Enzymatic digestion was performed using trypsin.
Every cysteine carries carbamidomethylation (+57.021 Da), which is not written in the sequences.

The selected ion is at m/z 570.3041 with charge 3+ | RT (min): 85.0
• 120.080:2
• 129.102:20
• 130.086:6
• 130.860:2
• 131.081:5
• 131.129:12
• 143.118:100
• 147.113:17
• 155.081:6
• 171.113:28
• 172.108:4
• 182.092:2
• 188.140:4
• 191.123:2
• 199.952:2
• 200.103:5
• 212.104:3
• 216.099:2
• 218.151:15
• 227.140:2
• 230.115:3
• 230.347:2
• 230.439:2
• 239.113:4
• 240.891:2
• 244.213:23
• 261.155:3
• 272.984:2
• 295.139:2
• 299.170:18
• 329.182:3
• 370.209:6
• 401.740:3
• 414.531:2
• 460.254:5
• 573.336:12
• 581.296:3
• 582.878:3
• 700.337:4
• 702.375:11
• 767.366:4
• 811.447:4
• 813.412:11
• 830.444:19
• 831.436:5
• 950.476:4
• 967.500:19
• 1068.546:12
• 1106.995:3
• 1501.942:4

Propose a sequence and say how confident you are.
GLQASALTHQEINQAK
Confidence in the match: confident, 99%
Competing matches: nothing close

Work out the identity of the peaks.
143.118 [a2+], 171.113 [b2+], 129.102 [y1-H2O+], 967.500 [y8+], 830.444 [y7+], 299.170 [b3+], 147.113 [y1+], 218.151 [y2+], 1068.546 [y9+], 573.336 [y5+], 813.412 [y7-NH3+], 702.375 [y6+], 130.086 [y1-NH3+], 370.209 [b4+], 200.103 [internal-QA], 460.254 [y4+], 172.108 [internal-QA-CO], 950.476 [y8-NH3+], 239.113 [internal-TH], 230.115 [internal-ASA], 329.182 [y3-NH3+], 212.104 [internal-ASA-H2O]